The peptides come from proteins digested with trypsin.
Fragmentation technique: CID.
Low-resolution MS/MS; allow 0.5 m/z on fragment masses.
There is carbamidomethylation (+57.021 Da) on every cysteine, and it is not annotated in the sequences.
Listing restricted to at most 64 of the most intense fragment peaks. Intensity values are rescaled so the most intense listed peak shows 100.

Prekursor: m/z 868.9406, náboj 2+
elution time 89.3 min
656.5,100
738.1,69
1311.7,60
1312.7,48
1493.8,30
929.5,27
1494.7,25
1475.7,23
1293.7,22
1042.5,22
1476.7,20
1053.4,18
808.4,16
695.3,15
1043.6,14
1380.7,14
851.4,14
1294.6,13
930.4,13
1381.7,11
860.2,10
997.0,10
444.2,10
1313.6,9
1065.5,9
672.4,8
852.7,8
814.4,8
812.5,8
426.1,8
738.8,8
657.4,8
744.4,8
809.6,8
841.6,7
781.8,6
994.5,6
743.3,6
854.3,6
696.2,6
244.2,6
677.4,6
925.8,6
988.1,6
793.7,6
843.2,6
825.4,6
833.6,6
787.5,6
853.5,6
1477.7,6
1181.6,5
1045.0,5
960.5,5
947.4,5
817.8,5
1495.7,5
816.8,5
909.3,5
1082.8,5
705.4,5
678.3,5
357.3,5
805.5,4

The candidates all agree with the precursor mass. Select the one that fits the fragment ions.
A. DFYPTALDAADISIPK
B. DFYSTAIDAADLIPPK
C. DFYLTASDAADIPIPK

Answer A: DFYPTALDAADISIPK. The number of matched b and y ions is 19 for A, 6 for B and 8 for C.

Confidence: 99%
What each peak is: y2 (244.2) | y3 (357.3) | y4 (444.2) | y6 (672.4) | y7 (743.3) | y8 (814.4) | y9 (929.5) | y10 (1042.5) | y13 (1311.7) | y13++ (656.5) | y14++ (738.1) | b3 (426.1) | b6 (695.3) | b7 (808.4) | b9 (994.5) | b10 (1065.5) | b12 (1293.7) | b13 (1380.7) | b14 (1493.8) | b6-H2O (677.4) | b14-H2O (1475.7) | precursor-H2O++ (860.2) | b6 iso1 (696.2) | b7 iso1 (809.6) | y9 iso1 (930.4) | y10 iso1 (1043.6) | b12 iso1 (1294.6) | y13 iso1 (1312.7) | b13 iso1 (1381.7) | b14-H2O iso1 (1476.7) | b14 iso1 (1494.7)